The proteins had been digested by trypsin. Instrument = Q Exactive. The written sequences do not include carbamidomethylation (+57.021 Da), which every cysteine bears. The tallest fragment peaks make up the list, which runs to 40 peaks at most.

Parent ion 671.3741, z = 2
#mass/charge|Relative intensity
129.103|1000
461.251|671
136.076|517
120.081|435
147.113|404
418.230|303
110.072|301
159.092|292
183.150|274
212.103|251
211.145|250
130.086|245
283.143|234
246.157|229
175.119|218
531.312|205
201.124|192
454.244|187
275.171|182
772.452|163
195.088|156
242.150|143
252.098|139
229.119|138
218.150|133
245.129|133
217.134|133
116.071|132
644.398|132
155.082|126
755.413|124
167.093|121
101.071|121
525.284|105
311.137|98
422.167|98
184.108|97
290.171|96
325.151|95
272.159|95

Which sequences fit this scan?
NPGSTIQILGAE(me)K
Match confidence: 90%
Next best: nothing close

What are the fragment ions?
101.071 (imm Q), 129.103 (y1-H2O), 130.086 (y1-NH3), 147.113 (y1), 184.108 (a2), 212.103 (b2), 242.150 (int LGA), 252.098 (b3-NH3), 272.159 (y2-H2O), 290.171 (y2), 418.230 (y4), 531.312 (y5), 644.398 (y6), 772.452 (y7)

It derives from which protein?
Nucleolar protein 58 (nop-58, Q8X066), residues 314 to 326.

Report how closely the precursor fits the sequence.
With a calculated m/z of 671.3723, the error comes to +2.7 ppm.

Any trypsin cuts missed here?
The peptide contains none.